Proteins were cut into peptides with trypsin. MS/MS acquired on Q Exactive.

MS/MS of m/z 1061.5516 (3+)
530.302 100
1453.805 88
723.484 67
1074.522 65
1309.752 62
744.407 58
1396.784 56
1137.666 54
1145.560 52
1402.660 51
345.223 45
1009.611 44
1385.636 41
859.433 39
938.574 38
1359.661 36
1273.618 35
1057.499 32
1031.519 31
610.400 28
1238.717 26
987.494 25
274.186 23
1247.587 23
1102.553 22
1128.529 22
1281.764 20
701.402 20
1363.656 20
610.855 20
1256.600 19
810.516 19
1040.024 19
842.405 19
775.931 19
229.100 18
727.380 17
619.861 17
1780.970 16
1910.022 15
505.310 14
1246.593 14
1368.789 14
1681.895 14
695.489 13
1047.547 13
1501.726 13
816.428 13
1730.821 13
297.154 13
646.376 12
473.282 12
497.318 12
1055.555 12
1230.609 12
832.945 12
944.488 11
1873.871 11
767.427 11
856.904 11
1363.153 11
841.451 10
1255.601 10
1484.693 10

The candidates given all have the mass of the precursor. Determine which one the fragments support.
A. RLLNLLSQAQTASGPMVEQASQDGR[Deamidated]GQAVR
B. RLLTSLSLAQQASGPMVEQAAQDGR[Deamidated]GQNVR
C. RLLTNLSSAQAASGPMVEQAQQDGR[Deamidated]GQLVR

RLLNLLSQAQTASGPMVEQASQDGR[Deamidated]GQAVR, choice A. Matched b and y fragment ions: 31 for A, 1 for B and 1 for C.

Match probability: 90%
Annotation: 530.302 y5; 1453.805 b14; 723.484 b6; 1074.522 y10; 1309.752 b12; 744.407 y7; 1396.784 b13; 1137.666 b10; 1145.560 y11; 1402.660 y13; 345.223 y3; 1009.611 b9; 1385.636 y13-NH3; 859.433 y8; 938.574 b8; 1273.618 y12; 1057.499 y10-NH3; 610.400 b5; 1238.717 b11; 987.494 y9; 274.186 y2; 1128.529 y11-NH3; 1281.764 a12; 610.855 b11-H2O²⁺; 1256.600 y12-NH3; 810.516 b7; 842.405 y8-NH3; 775.931 b15²⁺; 229.100 internal PM; 727.380 y7-NH3; 619.861 b11²⁺; 1780.970 b17; 1910.022 b18; 505.310 b9²⁺; 1368.789 a13; 1681.895 b16; 695.489 a6; 1501.726 y14; 646.376 b12-H2O²⁺; 473.282 y4; 497.318 b4; 832.945 b16-NH3²⁺; 1873.871 y18; 856.904 y16-NH3²⁺; 841.451 b16²⁺; 1255.601 y12-H2O; 1484.693 y14-NH3